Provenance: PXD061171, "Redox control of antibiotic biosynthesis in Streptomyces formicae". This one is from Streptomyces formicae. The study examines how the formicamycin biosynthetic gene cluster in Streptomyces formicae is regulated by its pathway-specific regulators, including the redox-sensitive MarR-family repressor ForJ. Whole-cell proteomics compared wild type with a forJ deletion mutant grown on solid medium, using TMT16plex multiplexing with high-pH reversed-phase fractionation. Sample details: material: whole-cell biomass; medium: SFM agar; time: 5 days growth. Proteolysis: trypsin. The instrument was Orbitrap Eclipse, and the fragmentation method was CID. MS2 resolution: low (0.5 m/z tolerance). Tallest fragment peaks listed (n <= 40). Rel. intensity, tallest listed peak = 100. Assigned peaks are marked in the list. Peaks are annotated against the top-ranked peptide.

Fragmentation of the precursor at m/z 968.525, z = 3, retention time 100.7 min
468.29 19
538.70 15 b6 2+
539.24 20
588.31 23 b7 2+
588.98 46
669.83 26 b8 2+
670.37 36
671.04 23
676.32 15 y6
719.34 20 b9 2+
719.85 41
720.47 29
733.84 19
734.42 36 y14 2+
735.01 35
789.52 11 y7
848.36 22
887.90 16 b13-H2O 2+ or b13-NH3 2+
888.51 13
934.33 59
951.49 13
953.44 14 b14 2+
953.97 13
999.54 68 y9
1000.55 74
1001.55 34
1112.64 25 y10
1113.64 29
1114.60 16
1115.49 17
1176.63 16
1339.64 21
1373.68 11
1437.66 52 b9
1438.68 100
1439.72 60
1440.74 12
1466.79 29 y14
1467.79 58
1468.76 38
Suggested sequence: [+304.2071]-VQDWNEVYVPGSLLPIISQQASR
Confidence in the match: good
Modified residues: a TMTpro tag on the N-terminus; Calculated mass: 2902.5513 Da; Share of listed intensity explained: 29%; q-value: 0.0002; Residues whose order the peaks leave open: V1-E6, P10-L13, P15-I16, S18-R23